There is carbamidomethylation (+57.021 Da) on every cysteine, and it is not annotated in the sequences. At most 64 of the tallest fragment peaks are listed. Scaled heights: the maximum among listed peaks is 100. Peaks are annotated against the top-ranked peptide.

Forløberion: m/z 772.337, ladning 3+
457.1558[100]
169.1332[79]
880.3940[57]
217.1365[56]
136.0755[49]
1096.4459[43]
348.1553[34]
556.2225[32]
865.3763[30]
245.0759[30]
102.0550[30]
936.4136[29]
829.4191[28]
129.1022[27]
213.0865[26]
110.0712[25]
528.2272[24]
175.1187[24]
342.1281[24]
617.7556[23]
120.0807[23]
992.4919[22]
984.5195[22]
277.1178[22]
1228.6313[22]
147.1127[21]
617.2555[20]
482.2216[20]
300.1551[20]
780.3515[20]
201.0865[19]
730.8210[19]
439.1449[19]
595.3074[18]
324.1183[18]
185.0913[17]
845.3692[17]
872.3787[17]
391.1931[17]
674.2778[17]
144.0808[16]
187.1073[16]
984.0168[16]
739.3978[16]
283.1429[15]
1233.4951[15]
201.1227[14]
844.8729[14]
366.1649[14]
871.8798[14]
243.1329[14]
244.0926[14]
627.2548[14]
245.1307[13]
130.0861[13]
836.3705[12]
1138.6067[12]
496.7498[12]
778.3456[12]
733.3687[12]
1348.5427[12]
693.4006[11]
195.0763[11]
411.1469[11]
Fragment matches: 175.12 -> y1 +R; 391.19 -> y3 +SE; 778.35 -> y6 +SNW; 865.38 -> y7 +S; 936.41 -> y8 +A; 1096.45 -> y9 +C; 1233.50 -> y10 +H; 617.26 -> y10^2; 674.28 -> y11^2 +N; 730.82 -> y12^2 +L; 780.35 -> y13^2 +V; 844.87 -> y14^2 +E; 880.39 -> y15^2 +A; 213.09 -> b2 +(pyro)-QT; 342.13 -> b3 +E; 457.16 -> b4 +D; 556.22 -> b5 +V; 627.25 -> b6 +A; 871.88 -> y15-17^2; 195.08 -> b2-18; 324.12 -> b3-18; 439.14 -> b4-18; 185.09 -> a2; 528.23 -> a5; 201.09 -> int(AE); 245.08 -> int(ED); 300.16 -> int(VAE); 102.06 -> imm. E; 110.07 -> imm. H; 617.76 -> y10^2+i; 845.37 -> y14^2+i; 872.38 -> y15-17^2+i
Sequence: (pyro)-QTEDVAEVLNHCASSNWSER
Match probability: 0.99
PTMs: cyclisation to pyroglutamate on the N-terminus
Chemical formula: C95H143N29O37S
Protein's organism: Homo sapiens
Neutral mass: 2313.989 Da

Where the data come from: The sample was prepared from Homo sapiens. Sample details: run type: fraction series; strain: MHCC97H; material: cells; health: hepatocellular carcinoma; method: Q Exactive, data-dependent LC-MS/MS. Fragmentation mode: HCD.